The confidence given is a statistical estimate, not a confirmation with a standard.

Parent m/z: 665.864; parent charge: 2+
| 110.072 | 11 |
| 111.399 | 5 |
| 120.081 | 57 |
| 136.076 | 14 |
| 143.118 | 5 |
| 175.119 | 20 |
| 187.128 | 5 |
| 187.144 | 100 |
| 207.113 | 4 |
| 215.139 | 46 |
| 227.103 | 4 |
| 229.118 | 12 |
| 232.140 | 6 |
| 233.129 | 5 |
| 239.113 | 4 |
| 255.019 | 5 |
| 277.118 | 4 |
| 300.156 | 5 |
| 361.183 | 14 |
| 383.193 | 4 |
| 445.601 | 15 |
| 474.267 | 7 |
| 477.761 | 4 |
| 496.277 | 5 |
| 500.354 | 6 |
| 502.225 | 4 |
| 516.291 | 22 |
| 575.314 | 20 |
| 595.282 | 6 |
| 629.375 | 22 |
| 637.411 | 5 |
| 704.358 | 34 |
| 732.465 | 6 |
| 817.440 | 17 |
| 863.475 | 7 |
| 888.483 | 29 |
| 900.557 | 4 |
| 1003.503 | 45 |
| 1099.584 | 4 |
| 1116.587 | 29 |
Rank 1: TLLDALETLGER
Est. probability: 0.99
Modified residues: none | From protein: Tumor necrosis factor receptor superfamily member 10B (TNFRSF10B, O14763) | Position in protein: 401-412 | Precursor neutral mass: 1329.713 Da | Order not shown by the fragments: T1-L2, G10-E11
Fragment ions: [(175.119, "y1"), (361.183, "y3"), (474.267, "y4"), (575.314, "y5"), (704.358, "y6"), (817.440, "y7"), (888.483, "y8"), (1003.503, "y9"), (1116.587, "y10"), (215.139, "b2"), (496.277, "b5-18"), (187.144, "a2"), (229.118, "int. LD"), (300.156, "int. LDA")]

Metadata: The sample under study is from Homo sapiens. Tandem mass spectra were obtained by HCD.